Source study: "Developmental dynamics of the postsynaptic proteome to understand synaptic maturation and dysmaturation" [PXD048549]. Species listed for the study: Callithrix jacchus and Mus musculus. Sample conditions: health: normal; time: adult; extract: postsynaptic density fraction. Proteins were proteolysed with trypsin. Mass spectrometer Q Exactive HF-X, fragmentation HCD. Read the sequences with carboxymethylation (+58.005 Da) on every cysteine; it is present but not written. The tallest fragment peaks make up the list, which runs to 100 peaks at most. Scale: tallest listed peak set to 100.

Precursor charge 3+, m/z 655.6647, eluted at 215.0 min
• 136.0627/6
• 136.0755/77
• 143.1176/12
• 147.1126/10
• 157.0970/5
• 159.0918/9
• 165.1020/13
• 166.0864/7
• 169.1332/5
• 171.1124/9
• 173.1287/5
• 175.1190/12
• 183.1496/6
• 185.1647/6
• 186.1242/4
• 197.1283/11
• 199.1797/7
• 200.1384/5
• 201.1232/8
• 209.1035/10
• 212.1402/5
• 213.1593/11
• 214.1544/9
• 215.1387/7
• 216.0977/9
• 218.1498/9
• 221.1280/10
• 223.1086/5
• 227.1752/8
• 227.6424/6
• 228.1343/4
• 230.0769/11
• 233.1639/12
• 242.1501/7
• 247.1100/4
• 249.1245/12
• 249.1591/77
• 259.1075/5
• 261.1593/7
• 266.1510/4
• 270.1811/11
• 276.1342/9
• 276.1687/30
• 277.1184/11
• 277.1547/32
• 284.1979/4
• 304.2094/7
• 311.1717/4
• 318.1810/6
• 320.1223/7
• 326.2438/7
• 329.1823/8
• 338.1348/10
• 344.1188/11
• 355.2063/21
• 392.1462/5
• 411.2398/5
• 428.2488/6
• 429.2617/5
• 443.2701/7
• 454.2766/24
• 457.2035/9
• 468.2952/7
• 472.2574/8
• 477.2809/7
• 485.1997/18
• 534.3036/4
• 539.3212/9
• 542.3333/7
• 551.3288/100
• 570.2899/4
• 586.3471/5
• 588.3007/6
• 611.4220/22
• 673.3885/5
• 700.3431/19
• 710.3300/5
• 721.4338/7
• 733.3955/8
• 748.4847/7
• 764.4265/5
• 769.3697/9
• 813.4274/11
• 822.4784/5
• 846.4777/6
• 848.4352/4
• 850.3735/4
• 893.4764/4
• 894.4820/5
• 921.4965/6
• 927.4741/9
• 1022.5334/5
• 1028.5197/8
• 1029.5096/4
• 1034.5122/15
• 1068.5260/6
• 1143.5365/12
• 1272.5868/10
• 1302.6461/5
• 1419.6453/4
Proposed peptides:
* YLVGLFEDTNLCAIHAK | 0.99
Chemical formula: C89H137N21O27S | Calculated mass: 1963.9713 Da | Intensity explained: 33% | Neutral mass: 1963.972 Da | Specificity: one end was not made by the enzyme | Stretches of unproven order: Y1-L2, V3-L5, C12-A13
Assigned peaks: 136.0755 -> immonium Y | 147.1126 -> y1 | 200.1384 -> y2-H2O | 201.1232 -> y2-NH3 | 218.1498 -> y2 | 249.1591 -> a2 | 270.1811 -> int(LVG) | 277.1547 -> b2 | 311.1717 -> int(TNL-H2O) | 318.1810 -> int(GLF) | 329.1823 -> int(TNL) | 355.2063 -> y3 | 392.1462 -> int(FED) | 468.2952 -> y4 | 700.3431 -> y6 | 710.3300 -> y12++ | 813.4274 -> y7 | 927.4741 -> y8 | 1028.5197 -> y9 | 1143.5365 -> y10 | 1272.5868 -> y11 | 1419.6453 -> y12